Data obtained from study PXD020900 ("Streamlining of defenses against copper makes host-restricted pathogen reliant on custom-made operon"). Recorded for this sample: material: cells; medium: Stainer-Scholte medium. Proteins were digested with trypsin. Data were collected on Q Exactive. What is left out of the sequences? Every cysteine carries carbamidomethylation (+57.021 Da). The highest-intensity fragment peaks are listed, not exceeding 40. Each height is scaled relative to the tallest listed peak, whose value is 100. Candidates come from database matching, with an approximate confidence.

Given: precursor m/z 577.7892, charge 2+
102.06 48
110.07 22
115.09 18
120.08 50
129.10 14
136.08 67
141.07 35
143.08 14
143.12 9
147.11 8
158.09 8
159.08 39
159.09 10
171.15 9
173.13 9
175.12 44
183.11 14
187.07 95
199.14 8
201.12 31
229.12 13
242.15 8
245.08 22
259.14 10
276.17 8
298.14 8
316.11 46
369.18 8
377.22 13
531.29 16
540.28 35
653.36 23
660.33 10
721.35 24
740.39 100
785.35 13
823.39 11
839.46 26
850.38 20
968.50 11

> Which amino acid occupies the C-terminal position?
Residue: arginine (R).

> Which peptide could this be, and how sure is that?
1. ADEVSLYTTR (prob. 99%)

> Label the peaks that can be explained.
  740.39 y(6)
  187.07 b(2)
  136.08 imm. Y
  102.06 imm. E
  316.11 b(3)
  175.12 y(1)
  159.08 a(2)
  540.28 y(4)
  201.12 internal-SL
  839.46 y(7)
  653.36 y(5)
  245.08 internal-DE
  183.11 internal-SL-H2O
  229.12 internal-EV
  377.22 y(3)
  968.50 y(8)
  259.14 y(2)-NH3
  173.13 internal-SL-CO
  158.09 y(1)-NH3
  276.17 y(2)

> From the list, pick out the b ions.
b2 and b3.